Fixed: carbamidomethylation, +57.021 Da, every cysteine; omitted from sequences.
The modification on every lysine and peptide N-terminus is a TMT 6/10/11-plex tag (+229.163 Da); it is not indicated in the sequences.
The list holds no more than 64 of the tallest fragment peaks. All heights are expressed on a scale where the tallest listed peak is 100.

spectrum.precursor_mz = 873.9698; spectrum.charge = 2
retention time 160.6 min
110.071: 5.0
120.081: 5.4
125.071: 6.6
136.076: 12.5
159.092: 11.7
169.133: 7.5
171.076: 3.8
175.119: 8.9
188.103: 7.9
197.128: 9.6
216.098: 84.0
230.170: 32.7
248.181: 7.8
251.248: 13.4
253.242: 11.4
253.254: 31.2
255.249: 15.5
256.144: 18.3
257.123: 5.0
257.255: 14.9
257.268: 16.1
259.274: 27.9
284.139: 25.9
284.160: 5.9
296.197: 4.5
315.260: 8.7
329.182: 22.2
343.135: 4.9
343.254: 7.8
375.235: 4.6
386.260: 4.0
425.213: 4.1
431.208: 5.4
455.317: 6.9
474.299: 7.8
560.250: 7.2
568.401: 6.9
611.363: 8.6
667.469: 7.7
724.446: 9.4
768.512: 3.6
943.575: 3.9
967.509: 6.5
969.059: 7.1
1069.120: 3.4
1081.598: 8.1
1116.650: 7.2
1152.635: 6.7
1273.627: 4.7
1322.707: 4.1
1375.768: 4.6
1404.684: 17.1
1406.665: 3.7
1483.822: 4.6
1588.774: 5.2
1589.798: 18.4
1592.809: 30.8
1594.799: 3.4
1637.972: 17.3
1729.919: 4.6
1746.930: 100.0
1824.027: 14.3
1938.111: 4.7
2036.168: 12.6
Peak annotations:
175.119  y1 +R
425.213  y3 +SY
1273.627  y10
1404.684  y11 +M
343.254  b1 +I
474.299  b2 +M
967.509  b6
1322.707  b9 +LLE
315.260  a1
1746.930  p
136.076  imm. Y
230.170  whole tag
Likeliest peptide: IMTYTQLLESYR
How sure: fairly high
PTMs: only the fixed ones
Chemical formula: C76[13C]4H128N17[15N]O23S
Calculated monoisotopic mass: 1745.9225 Da
Share of listed intensity explained: 27%
Bond coverage: 5 of 11
Taxon: Mytilus galloprovincialis
Precursor neutral mass: 1745.925 Da

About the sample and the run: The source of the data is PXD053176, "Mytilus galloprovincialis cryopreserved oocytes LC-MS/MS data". Source organism: Mytilus galloprovincialis. Recorded for this sample: material: oocytes; multiplexed conditions: seawater control, DMSO 1.5 M, ethylene glycol 1.5 M, each cryoprotectant with flash freezing or monitored slow freezing; fraction: 8. Digestion enzyme: trypsin. These spectra were measured on LTQ Orbitrap Elite.